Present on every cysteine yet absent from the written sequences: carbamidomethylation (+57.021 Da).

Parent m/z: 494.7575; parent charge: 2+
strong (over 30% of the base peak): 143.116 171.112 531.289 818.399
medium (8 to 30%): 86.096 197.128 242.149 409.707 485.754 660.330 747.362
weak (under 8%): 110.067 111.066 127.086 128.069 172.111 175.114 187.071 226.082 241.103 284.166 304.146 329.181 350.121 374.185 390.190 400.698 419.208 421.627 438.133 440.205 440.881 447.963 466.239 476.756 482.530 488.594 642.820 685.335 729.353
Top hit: GLASEENLR
Confidence: 0.99
Modified residues: none; Molecular formula: C40H69N13O16; Calculated mass: 987.4985 Da; Matched intensity: 75%; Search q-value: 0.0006; Source protein: Thioredoxin (trxA, I3R404); Protein's organism: Haloferax mediterranei; Residues whose order the peaks leave open: G1-L2, E6-R9
Labelled peaks: 143.12 (a2), 171.11 (b2), 818.40 (y7), 531.29 (y4), 747.36 (y6), 86.10 (Imm-L/I), 409.71 (y7^2+), 485.75 (precursor-H2O^2+), 242.15 (b3), 660.33 (y5), 374.19 (y6^2+), 329.18 (b4), 400.70 (y7-H2O^2+), 729.35 (y6-H2O)

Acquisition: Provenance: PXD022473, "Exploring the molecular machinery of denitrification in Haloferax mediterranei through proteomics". Origin (species): Haloferax mediterranei ATCC 33500. Sample conditions: strain: R-4 (ATCC 33500); material: membrane fraction (detergent micelles); genotype: wild type; treatment: anaerobic with 50 mM nitrate (denitrifying); time: 6 days anaerobic incubation; medium: 20% salt water with 0.5% yeast extract; extract: Triton X-100 solubilised membrane proteins; method: reversed-phase peptide LC, positive ESI QTOF, Auto MS/MS. Protease used: trypsin. The method of fragmentation was CID.